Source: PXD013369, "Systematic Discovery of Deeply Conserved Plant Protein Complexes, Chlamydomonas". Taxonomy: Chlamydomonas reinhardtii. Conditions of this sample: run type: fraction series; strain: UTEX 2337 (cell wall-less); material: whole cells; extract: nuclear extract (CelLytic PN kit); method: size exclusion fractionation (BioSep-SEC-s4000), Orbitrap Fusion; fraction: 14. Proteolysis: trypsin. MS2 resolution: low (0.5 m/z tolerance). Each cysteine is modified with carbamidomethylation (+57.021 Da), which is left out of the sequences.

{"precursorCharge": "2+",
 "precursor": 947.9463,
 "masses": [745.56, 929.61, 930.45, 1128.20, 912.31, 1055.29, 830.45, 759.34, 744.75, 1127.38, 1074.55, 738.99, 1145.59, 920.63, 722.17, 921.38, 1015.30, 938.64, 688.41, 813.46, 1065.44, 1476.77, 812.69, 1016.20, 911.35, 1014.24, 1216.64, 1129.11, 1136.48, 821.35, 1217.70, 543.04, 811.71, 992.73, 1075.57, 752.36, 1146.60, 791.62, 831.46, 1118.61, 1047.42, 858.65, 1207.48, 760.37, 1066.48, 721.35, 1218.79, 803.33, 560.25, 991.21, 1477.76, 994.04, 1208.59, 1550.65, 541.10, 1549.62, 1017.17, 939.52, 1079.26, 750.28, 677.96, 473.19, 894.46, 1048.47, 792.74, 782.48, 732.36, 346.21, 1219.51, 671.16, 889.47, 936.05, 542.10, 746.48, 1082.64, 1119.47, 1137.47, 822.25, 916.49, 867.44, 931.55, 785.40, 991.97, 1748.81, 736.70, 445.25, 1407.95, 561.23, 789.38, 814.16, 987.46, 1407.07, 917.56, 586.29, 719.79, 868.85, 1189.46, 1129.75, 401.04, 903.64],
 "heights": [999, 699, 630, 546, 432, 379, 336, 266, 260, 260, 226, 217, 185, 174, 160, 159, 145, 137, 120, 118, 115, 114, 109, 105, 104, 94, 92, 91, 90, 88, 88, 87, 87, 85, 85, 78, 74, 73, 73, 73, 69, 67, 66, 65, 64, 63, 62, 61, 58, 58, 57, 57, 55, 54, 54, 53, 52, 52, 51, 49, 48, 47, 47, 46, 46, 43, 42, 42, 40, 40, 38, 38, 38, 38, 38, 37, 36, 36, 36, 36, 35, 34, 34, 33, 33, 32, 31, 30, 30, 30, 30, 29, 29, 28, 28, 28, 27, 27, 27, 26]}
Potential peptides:
  DESSPYAAMLAAQDVAQK 0.99
Chemical formula: C80H127N21O30S; Theoretical neutral mass: 1893.8778 Da; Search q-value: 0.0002; Protein's organism: Chlamydomonas reinhardtii; Neutral mass: 1893.878 Da; Order not shown by the fragments: D1-S3, P5-Y6, M9-L10, A16-Q17
Ion assignments:
346.21  y_3
401.04  b_4-H2O
445.25  y_4
560.25  y_5
688.41  y_6
732.36  b_7-H2O
738.99  y_14++
750.28  b_7
759.34  y_7
760.37  y_7 isotope
782.48  y_15++
803.33  b_8-H2O
813.46  y_8-NH3
821.35  b_8
822.25  b_8 isotope
830.45  y_8
831.46  y_8 isotope
1047.42  b_10-H2O
1048.47  b_10-H2O isotope
1065.44  b_10
1066.48  b_10 isotope
1074.55  y_10
1075.57  y_10 isotope
1136.48  b_11
1137.47  b_11 isotope
1145.59  y_11
1146.60  y_11 isotope
1189.46  b_12-H2O
1207.48  b_12
1208.59  b_12 isotope
1216.64  y_12
1217.70  y_12 isotope
1476.77  y_14
1477.76  y_14 isotope
1549.62  b_15
1550.65  b_15 isotope
1748.81  b_17